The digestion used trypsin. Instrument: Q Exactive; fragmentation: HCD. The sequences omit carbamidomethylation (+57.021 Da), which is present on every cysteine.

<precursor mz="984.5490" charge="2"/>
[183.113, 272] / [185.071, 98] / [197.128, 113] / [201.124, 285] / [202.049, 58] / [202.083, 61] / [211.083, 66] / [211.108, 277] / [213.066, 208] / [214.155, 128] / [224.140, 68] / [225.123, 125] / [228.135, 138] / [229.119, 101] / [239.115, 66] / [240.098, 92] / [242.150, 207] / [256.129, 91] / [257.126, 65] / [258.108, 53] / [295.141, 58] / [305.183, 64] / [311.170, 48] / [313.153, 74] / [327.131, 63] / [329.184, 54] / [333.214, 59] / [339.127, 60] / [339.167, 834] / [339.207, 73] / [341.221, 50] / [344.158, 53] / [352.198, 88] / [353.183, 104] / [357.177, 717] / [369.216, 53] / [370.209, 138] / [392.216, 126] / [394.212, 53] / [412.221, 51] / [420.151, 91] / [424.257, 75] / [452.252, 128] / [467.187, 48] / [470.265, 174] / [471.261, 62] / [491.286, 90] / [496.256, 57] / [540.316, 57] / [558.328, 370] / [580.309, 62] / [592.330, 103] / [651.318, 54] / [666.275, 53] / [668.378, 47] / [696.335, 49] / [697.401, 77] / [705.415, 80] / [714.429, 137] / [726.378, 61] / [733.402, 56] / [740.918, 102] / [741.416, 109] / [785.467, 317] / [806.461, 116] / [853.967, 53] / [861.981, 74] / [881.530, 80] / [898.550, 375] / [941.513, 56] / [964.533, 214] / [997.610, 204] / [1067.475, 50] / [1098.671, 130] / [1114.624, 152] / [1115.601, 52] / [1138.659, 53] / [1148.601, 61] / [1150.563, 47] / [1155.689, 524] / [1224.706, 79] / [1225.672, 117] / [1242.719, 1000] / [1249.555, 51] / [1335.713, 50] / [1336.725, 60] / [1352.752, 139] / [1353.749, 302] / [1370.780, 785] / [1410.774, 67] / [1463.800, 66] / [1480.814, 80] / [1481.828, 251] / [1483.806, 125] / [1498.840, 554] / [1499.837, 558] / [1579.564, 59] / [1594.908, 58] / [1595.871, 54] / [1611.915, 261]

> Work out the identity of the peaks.
y13 (1242.719), b3-H2O (339.167), y14 (1370.780), b3 (357.177), y15+i (1499.837), y15 (1498.840), y12 (1155.689), y9 (898.550), y6 (558.328), y8 (785.467), y14-NH3 (1353.749), a2 (201.124), b2-H2O (211.108), y16 (1611.915), internal QL (242.150), y10 (997.610), b4 (470.265), internal QLQ (370.209), internal VQ (228.135), y7 (714.429), y11 (1098.671), internal QL-CO (214.155), b4-H2O (452.252), y16²⁺ (806.461), y15-NH3²⁺ (741.416), y15-H2O²⁺ (740.918), b2 (229.119), y9-NH3 (881.530), y15-H2O (1480.814), y13-H2O (1224.706), y7-NH3 (697.401), internal PGAS (313.153), y17-NH3²⁺ (861.981), b13 (1410.774), internal QQ (257.126), b5-H2O (580.309), b6 (726.378), y3 (333.214), y16-NH3 (1594.908), y6-H2O (540.316), a3 (329.184), internal QQS (344.158), y12-NH3 (1138.659), internal PGASV (412.221), internal VQL (341.221)

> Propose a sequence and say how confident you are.
EVQLQQSGTVLARPGASVK - confident, 99%

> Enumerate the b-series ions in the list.
b2, b3, b4, b6 and b13.

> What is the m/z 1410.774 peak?
m/z 1410.774 is labelled b13, which refers to the first 13 residues (EVQLQQSGTVLAR), charge 1+.